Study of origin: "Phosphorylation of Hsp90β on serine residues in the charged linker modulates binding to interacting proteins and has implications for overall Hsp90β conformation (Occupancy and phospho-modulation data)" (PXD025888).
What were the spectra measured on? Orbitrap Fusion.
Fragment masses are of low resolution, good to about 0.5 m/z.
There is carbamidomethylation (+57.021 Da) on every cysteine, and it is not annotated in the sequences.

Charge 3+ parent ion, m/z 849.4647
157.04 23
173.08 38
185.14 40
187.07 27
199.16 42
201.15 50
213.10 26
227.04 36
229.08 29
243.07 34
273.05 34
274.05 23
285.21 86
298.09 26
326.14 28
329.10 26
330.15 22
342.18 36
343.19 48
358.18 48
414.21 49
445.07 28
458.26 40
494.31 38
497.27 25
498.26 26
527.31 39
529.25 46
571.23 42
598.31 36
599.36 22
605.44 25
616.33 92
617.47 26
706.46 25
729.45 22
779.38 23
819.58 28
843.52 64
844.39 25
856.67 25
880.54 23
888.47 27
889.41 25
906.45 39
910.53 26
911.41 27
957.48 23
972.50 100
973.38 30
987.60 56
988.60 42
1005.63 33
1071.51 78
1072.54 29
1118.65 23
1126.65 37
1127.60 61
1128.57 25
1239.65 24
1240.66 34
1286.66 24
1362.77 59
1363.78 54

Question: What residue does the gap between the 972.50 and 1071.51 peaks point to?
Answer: The difference is 99.01, which corresponds to valine (V), residue mass 99.07.

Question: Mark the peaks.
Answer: a2 at 199.16 | b2 at 227.04 | y3-17 at 326.14 | y3 at 343.19 | y5 at 529.25 | b5 at 605.44 | y6 at 616.33 | y6 M+1 at 617.47 | b6 at 706.46 | y7 at 729.45 | b7 at 819.58 | b8-18 at 888.47 | b8 at 906.45 | b17-17^2+ or b17-18^2+ at 957.48 | y9 at 972.50 | y9 M+1 at 973.38 | b9-18 at 987.60 | b9-18 M+1 at 988.60 | b9 at 1005.63 | y10 at 1071.51 | y10 M+1 at 1072.54 | b10 at 1118.65 | b12 at 1362.77 | b12 M+1 at 1363.78

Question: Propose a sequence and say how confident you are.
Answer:
1) LIIHQTLSVLEDIVENISGESTK(+8.01) - 99%

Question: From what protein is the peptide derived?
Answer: Exportin-6 (XPO6, Q96QU8), residues 783 to 805.

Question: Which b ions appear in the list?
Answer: b2, b5, b6, b7, b8, b9, b10 and b12.

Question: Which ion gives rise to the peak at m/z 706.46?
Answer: m/z 706.46, ion b6, the first 6 residues (LIIHQT), charge 1+.